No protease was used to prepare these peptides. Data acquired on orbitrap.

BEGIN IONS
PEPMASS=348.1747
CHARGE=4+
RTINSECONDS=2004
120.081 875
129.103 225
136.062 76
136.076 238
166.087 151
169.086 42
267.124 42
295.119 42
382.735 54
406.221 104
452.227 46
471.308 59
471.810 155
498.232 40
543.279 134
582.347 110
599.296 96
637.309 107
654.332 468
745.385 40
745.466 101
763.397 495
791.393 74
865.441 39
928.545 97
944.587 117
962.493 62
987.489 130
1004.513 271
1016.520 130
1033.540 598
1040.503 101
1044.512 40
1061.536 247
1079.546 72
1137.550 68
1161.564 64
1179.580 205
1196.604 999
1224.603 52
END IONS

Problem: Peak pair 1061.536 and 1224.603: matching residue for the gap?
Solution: The interval measures 163.067 and matches tyrosine (Y), residue mass 163.063.

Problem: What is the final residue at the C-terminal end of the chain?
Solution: Phenylalanine, F.

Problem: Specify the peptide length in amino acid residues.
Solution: A total of 11 residues.

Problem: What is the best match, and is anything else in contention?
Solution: RPREDHGRGYF
ID confidence: almost certain
Competing matches: -

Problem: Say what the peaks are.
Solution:
- y1+, 166.087
- y5+, 599.296
- b5+, 654.332
- b6+, 791.393
- b8+, 1004.513
- b9+, 1061.536
- b10+, 1224.603
- b5-NH3+, 637.309
- b8-NH3+, 987.489
- b9-NH3+, 1044.512
- a6+, 763.397
- a9+, 1033.540
- a10+, 1196.604
- int. PRED, 498.232
- imm F, 120.081
- imm Y, 136.076

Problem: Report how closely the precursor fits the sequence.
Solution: Calculated m/z 348.1747 implies an error of -0.1 ppm.

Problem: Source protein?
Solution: Heterogeneous nuclear ribonucleoprotein U (HNRNPU, Q00839), residues 248 to 258.

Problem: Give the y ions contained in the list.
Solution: y1 and y5.